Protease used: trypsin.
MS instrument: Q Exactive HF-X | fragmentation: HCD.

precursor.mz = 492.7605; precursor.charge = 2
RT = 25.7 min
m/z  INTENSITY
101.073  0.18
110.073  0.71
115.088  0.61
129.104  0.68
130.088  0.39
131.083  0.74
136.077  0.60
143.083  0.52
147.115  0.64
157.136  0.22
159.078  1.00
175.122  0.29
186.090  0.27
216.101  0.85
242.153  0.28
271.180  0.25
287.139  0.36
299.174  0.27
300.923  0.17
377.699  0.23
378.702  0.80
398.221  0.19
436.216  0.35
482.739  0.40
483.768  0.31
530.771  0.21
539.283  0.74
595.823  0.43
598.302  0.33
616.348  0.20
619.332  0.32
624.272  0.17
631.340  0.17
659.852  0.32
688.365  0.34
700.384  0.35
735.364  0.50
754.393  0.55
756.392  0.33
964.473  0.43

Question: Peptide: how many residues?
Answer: Its length is 8 residues.

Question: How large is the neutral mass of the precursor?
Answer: That works out to 983.506 Da: (m/z − 1.00728) × 2.

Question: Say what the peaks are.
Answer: y1 = 147.115, y5 = 619.332, y6 = 756.392, y6^2 = 378.702, y7^2 = 436.216, b5 = 624.272, y1-H2O = 129.104, y1-NH3 = 130.088, imm H = 110.073

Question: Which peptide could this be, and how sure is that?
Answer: LDHEEITK
Assignment confidence: near certain
Lower-ranked matches: none close
Probably mixed in: TGGAILTQHAENHK/3 at m/z 492.93, with b2 = 159.078, b3 = 216.101, b4 = 287.139, y3 = 398.221, y5 = 598.302, y6 = 735.364, y8 = 964.473